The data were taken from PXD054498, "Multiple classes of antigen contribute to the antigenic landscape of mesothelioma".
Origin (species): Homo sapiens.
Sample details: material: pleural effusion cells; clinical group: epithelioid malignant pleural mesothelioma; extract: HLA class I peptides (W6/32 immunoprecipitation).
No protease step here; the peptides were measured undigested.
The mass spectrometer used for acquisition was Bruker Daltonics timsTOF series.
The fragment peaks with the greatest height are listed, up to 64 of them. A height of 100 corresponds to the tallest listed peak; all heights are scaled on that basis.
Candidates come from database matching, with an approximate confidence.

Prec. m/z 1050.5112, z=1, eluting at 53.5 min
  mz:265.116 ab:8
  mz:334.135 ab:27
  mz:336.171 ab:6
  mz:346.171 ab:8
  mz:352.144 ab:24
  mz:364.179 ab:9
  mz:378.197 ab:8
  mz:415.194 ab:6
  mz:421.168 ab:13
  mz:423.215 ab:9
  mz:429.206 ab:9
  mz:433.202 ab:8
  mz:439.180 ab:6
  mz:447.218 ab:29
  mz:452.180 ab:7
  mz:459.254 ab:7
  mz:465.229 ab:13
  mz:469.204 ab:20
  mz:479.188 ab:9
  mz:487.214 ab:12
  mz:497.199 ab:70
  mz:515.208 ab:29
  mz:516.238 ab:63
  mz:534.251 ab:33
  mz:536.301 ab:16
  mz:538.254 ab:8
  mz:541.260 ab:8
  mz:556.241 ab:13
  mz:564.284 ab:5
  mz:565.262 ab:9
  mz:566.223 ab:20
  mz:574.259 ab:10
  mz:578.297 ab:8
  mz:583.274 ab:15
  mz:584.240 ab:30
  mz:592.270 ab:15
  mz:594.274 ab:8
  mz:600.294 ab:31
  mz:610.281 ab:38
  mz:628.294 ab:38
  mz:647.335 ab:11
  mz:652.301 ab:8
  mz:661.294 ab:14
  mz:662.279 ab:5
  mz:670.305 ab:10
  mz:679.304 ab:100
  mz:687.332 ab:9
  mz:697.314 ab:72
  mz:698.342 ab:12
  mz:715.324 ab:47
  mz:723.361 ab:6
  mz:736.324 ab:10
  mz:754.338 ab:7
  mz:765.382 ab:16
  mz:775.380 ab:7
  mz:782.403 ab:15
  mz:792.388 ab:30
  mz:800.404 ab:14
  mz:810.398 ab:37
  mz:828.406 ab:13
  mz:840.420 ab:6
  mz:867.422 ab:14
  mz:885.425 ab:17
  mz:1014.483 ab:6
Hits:
  SYTYLSLGF (prob. 99%)
Molecular formula: C51H71N9O15 | Calculated mass: 1049.5070 Da | Cleavages seen: 7 of 8 | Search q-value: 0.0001 | Protein: Ferritin light chain (FTL, P02792) | Protein positions: 28-36 | Neutral mass: 1049.504 Da
Ion assignments:
ion	m/z
y4	423.215
y5	536.301
y7	800.404
b3	352.144
b4	515.208
b5	628.294
b6	715.324
b7	828.406
b8	885.425
y7-18	782.403
b4-18	497.199
b5-18	610.281
b6-18	697.314
b7-18	810.398
b8-18	867.422
a4	487.214
a5	600.294
a6	687.332
int. YLS-18	346.171
int. YLS	364.179
int. TYL	378.197
int. TYLS	465.229
int. YTYL	541.260